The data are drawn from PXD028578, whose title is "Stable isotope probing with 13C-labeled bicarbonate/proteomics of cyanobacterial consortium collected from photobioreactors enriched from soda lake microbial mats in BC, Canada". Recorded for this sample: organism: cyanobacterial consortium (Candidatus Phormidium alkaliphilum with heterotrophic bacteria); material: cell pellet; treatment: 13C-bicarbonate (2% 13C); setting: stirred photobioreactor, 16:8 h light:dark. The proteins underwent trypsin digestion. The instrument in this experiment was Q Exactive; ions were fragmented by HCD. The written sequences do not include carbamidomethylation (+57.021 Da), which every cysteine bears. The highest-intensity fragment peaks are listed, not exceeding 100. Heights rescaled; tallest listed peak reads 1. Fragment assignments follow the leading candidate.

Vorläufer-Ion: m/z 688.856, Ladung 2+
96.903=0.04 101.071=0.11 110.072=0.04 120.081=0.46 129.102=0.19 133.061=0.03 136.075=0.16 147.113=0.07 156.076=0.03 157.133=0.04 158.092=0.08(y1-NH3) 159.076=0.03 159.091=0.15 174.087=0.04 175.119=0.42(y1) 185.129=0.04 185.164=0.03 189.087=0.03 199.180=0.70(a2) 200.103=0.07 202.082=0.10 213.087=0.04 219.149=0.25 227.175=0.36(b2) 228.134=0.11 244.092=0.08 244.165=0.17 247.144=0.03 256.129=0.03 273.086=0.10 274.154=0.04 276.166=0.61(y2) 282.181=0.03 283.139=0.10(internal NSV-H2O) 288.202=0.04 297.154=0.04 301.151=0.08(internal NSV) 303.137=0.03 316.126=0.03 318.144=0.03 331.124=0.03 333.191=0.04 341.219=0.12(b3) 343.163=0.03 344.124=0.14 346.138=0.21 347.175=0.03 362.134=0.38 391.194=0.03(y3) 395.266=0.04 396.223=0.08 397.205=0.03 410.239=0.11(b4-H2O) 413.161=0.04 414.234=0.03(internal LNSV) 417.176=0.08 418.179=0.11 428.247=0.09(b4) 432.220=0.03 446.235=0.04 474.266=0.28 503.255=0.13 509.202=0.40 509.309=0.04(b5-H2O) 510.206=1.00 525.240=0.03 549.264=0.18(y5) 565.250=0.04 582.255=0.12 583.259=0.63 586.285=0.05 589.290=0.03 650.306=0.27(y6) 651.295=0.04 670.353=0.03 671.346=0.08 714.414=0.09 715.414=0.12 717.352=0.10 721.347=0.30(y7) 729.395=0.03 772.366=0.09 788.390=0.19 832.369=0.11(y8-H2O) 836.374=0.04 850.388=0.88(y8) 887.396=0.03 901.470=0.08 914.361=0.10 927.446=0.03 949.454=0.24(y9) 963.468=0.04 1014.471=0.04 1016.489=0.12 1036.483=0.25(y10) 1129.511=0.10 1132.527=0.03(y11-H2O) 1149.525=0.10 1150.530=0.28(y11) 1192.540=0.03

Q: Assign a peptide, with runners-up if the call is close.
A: {"LLNSVEATASDTR": "99%"}
Apparently also in the isolation window: FSQDLAQDPTTR, 2+, precursor 689.83. Ions: y4 (474.266); y5 (589.290); y6 (717.352); y7 (788.390); y8 (901.470)